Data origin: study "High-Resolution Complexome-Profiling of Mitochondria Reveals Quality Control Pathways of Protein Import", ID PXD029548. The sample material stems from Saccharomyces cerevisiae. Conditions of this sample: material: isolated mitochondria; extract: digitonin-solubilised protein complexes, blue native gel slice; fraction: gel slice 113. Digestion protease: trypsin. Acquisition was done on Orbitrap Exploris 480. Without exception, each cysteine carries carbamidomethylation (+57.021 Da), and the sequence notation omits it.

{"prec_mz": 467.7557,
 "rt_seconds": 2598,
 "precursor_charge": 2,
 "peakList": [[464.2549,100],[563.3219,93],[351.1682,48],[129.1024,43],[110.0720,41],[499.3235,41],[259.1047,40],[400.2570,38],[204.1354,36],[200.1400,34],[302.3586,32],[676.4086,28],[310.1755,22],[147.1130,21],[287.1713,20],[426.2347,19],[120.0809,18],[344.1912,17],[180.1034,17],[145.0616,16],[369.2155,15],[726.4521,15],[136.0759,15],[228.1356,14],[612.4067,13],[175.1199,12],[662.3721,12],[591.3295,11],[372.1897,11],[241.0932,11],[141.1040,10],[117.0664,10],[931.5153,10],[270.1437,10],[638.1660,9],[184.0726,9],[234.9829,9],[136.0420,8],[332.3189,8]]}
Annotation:
147.11	y1 +K
204.14	y2 +G
351.17	y3 +M(+15.99)
464.25	y4 +L
563.32	y5 +V
676.41	y6 +L
145.06	b2 +GS
259.10	b3 +N
372.19	b4 +L
129.10	y1-H2O
287.17	y3-CH4SO
400.26	y4-CH4SO
499.32	y5-CH4SO
612.41	y6-CH4SO
726.45	y7-CH4SO
241.09	b3-H2O
117.07	a2
344.19	a4
200.14	internal NL-CO
228.14	internal NL
Candidate: GSNLVLM(+15.99)GK (confidence 0.99)
Calculated mass: 933.4954 Da | Precursor mass error: +1.6 ppm | Explained intensity: 69% | Bond coverage: 7 of 8 | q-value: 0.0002 | Protein: Probable electron transfer flavoprotein subunit beta (CIR1, P42940) | Position in protein: 119-127 | Protein's organism: Saccharomyces cerevisiae | Neutral mass: 933.497 Da | Stretches of unproven order: G1-S2